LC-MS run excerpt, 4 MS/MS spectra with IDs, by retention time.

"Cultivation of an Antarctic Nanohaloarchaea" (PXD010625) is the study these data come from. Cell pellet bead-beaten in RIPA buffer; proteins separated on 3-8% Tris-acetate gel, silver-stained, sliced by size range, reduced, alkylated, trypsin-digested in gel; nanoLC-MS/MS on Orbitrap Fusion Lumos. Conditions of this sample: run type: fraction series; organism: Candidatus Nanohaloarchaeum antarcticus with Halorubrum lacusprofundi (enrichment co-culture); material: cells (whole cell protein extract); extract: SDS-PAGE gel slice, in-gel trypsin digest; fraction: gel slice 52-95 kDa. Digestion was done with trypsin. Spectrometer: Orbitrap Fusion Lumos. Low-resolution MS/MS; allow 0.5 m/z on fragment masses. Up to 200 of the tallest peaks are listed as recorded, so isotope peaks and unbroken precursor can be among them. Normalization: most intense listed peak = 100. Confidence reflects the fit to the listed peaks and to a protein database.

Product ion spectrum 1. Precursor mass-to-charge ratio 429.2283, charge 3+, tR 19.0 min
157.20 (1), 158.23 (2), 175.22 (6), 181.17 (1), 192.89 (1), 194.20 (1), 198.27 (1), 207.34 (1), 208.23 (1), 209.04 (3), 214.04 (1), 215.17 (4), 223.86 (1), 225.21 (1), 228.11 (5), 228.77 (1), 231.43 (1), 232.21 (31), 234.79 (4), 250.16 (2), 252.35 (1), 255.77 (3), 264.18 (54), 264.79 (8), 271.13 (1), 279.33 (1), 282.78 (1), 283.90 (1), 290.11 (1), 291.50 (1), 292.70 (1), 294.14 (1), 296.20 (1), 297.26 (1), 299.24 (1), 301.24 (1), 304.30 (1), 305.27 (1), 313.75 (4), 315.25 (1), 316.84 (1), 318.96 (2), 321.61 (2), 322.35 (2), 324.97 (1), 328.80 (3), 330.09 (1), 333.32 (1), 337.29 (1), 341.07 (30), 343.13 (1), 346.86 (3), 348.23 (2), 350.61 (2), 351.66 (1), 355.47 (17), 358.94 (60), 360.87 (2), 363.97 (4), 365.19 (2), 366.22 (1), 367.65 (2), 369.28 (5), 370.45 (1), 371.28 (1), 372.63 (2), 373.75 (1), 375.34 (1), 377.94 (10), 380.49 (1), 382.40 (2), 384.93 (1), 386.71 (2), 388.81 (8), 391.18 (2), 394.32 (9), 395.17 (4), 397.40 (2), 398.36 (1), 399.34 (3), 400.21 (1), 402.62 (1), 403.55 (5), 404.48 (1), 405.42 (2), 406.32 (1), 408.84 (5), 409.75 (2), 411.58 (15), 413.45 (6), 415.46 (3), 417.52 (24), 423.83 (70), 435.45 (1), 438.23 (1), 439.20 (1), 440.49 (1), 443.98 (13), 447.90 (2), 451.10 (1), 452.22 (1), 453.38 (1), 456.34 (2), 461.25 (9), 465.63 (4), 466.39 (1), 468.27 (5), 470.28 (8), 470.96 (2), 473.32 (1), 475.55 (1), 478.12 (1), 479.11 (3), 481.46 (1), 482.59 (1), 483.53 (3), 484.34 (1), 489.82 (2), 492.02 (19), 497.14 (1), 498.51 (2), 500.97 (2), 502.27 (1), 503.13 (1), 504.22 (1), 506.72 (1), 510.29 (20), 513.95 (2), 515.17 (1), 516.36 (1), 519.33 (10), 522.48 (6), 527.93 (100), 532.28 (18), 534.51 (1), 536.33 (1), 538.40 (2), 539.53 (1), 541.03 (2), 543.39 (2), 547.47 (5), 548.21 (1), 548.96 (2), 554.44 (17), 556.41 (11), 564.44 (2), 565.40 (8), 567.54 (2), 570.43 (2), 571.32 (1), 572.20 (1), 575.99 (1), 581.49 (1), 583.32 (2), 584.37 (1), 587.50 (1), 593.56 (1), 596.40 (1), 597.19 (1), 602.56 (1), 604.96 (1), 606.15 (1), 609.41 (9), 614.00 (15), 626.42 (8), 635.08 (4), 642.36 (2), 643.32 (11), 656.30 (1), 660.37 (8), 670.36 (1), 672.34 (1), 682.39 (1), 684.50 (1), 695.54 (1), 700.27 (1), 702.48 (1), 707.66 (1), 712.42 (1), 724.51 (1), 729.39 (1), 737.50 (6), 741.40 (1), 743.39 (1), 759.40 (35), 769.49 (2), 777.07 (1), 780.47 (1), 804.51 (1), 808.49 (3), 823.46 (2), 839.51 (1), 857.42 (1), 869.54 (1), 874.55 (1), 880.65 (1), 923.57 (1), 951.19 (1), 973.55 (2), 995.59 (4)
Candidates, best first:
1. RRVDVQANDGR, 99%
Peak labels: 175.22 y1, 232.21 y2, 264.18 b4^2+, 377.94 b6^2+, 394.32 b3-H2O, 413.45 b7^2+, 461.25 y4, 470.28 b8^2+, 510.29 b4-NH3, 527.93 b9^2+, 532.28 y5, 556.41 b10^2+ or y10-H2O^2+, 565.40 y10^2+, 609.41 b5-NH3, 626.42 b5, 643.32 y6-NH3, 660.37 y6, 759.40 y7, 973.55 y9

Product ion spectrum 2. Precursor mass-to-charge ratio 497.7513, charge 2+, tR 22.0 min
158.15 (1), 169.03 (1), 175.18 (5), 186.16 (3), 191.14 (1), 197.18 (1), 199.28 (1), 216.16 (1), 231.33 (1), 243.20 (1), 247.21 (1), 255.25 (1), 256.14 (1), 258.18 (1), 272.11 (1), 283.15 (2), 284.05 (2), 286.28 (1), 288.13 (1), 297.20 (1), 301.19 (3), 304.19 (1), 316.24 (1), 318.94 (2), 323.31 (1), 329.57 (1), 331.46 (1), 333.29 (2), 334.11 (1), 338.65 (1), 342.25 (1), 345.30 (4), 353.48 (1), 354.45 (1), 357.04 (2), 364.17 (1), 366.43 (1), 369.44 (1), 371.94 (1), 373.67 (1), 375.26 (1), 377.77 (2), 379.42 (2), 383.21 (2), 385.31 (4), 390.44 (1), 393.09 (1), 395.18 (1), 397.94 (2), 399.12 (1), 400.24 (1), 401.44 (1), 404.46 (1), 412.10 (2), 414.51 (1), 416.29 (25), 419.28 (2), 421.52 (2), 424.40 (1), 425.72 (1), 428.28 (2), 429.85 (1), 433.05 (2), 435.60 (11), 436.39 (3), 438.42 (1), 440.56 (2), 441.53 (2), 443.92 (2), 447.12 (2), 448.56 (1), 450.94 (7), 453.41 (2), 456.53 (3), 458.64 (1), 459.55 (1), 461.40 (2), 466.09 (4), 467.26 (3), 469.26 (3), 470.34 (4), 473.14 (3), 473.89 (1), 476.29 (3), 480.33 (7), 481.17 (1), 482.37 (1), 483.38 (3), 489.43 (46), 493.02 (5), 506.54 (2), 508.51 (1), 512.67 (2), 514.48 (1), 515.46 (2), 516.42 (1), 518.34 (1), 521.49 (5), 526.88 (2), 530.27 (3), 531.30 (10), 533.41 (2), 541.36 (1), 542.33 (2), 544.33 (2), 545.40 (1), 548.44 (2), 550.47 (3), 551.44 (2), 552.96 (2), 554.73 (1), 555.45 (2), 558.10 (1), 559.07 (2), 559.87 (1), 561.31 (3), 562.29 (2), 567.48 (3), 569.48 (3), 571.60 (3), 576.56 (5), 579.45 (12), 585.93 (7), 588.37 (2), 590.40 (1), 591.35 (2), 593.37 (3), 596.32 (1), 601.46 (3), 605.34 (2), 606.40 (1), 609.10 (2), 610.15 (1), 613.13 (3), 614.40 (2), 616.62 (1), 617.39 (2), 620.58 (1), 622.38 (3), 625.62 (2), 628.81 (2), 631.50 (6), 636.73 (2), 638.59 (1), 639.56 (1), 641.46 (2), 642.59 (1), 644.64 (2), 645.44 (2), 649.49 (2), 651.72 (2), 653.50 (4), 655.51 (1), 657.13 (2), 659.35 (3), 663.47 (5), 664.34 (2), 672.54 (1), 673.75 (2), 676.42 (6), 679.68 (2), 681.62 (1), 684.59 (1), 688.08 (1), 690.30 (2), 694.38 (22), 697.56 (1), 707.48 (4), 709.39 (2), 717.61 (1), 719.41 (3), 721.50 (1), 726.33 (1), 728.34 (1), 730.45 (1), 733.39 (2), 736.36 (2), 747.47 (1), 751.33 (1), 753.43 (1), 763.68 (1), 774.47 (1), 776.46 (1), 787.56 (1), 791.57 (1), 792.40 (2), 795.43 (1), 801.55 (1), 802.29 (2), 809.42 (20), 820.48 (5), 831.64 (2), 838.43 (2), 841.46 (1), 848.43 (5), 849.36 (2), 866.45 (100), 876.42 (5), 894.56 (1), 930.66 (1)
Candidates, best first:
1. KGDYDAGLR, 99%
Peak labels: 175.18 y1, 186.16 b2, 283.15 b3-H2O, 301.19 b3, 345.30 y3, 416.29 y4, 531.30 y5, 561.31 b5-H2O, 579.45 b5, 676.42 y6-H2O, 690.30 b7-NH3, 694.38 y6, 707.48 b7, 809.42 y7, 820.48 b8, 848.43 y8-H2O, 849.36 y8-H2O 13C, 866.45 y8

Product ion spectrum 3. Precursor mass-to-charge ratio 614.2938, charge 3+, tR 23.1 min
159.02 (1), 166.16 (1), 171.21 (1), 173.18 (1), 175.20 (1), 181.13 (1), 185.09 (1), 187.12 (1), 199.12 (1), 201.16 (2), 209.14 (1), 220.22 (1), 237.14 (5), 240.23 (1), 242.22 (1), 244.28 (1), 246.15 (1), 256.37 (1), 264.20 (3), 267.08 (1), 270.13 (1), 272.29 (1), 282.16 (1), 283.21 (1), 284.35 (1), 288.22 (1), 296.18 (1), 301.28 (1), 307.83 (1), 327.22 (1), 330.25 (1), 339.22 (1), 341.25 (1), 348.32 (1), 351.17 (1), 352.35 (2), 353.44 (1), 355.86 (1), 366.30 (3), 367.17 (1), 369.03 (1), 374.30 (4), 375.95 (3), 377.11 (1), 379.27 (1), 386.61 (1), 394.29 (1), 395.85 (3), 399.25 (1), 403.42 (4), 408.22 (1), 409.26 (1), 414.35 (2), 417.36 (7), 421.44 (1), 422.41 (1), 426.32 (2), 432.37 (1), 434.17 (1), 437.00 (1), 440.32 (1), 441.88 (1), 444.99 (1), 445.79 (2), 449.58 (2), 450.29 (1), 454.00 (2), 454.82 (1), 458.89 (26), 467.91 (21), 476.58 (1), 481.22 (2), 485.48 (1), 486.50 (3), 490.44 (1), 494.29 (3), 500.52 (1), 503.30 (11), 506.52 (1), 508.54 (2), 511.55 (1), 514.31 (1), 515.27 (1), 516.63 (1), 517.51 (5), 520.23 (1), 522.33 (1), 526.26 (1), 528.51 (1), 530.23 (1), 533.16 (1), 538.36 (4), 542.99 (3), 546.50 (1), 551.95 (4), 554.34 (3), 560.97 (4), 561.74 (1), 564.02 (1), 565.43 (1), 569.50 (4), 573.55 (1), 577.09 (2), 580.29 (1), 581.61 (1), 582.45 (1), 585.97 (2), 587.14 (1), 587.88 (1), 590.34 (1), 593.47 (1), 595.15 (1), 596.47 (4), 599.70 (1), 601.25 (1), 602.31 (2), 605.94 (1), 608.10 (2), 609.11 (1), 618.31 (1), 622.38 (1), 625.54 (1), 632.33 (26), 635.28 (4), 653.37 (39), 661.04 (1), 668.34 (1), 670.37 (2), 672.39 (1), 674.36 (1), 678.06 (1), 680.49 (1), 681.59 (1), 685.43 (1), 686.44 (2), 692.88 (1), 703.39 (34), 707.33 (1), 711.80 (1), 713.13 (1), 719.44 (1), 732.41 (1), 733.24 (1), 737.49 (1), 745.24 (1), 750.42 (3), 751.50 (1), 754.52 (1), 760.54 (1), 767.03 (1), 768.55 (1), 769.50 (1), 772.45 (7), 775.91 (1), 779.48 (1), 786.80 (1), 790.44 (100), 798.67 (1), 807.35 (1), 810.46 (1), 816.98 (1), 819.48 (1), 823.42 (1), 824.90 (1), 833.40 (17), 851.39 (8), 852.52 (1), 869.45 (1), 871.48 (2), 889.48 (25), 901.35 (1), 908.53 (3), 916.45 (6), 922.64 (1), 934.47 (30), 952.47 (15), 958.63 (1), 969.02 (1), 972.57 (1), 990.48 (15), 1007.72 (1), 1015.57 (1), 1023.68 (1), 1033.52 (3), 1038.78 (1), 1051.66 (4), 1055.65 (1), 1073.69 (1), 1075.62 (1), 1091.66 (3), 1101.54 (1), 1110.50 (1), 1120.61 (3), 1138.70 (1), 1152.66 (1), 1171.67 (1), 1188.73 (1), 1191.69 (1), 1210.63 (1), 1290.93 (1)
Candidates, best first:
1. VHETADPTTVSAEEQAR, 99%
Peak labels: 237.14 b2, 366.30 b3, 367.17 b3 13C, 374.30 y3, 375.95 b7^2+, 395.85 y7^2+, 417.36 b8-H2O^2+, 426.32 b8^2+, 467.91 b9-H2O^2+, 503.30 y4, 538.36 b5, 560.97 b11-H2O^2+, 596.47 b12-H2O^2+, 632.33 y5, 635.28 b6-H2O, 653.37 b6, 703.39 y6, 750.42 b7, 751.50 b7 13C, 772.45 y7-H2O, 790.44 y7, 833.40 b8-H2O, 851.39 b8, 852.52 b8 13C, 889.48 y8, 934.47 b9-H2O, 952.47 b9, 990.48 y9, 1033.52 b10-H2O, 1051.66 b10, 1091.66 y10, 1120.61 b11-H2O

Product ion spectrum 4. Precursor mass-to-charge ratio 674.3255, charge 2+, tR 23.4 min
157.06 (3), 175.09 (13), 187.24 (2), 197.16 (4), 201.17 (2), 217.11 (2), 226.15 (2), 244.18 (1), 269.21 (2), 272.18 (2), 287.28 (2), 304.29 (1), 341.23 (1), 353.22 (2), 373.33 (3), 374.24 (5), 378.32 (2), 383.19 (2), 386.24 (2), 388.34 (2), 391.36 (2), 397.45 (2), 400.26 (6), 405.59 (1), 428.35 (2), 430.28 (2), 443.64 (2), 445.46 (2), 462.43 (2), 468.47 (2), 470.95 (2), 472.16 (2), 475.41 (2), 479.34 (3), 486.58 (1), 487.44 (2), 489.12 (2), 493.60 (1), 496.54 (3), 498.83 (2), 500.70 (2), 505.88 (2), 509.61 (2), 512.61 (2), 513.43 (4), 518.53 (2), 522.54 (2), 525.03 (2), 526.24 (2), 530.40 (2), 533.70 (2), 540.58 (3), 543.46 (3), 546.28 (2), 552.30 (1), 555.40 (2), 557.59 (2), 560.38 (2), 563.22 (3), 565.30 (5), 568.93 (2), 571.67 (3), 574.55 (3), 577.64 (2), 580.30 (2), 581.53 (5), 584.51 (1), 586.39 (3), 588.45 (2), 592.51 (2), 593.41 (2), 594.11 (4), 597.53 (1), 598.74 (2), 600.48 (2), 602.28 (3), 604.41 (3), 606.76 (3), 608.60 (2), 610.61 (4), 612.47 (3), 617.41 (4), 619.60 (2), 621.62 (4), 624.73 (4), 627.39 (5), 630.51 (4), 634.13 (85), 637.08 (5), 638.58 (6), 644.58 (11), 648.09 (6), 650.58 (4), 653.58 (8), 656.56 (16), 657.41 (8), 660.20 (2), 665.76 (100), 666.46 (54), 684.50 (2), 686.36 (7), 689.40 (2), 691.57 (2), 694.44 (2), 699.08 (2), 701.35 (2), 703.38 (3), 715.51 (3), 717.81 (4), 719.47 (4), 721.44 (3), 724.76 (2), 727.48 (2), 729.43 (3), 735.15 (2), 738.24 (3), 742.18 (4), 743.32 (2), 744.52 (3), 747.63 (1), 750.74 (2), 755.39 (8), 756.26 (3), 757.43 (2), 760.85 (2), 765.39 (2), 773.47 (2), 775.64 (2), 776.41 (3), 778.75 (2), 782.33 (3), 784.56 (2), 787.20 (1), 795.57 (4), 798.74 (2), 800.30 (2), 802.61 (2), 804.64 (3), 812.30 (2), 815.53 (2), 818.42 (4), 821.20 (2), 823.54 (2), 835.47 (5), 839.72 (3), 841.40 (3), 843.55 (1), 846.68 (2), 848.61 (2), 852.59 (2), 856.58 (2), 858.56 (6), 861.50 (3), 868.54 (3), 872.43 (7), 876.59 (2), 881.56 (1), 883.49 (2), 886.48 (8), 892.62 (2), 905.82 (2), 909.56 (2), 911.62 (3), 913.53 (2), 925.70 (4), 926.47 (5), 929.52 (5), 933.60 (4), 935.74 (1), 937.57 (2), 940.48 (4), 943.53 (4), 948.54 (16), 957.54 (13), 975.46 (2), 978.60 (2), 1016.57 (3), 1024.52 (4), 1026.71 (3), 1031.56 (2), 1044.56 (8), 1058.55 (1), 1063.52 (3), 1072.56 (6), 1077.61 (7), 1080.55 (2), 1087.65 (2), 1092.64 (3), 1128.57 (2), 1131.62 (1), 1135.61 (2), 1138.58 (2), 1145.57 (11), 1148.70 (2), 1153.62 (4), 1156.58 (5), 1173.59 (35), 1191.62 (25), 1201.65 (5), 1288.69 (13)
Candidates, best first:
1. RNELNQMASER, 99%
Peak labels: 175.09 y1, 374.24 y3-NH3, 400.26 b3, 513.43 b4, 593.41 y5, 627.39 b5, 665.76 parent-H2O^2+, 703.38 y6-H2O, 721.44 y6, 755.39 b6, 756.26 b6 13C, 818.42 y7-NH3, 835.47 y7, 868.54 b7-H2O, 886.48 b7, 940.48 b8-NH3, 948.54 y8, 957.54 b8, 1044.56 b9, 1077.61 y9, 1145.57 a10, 1156.58 b10-NH3, 1173.59 b10, 1191.62 y10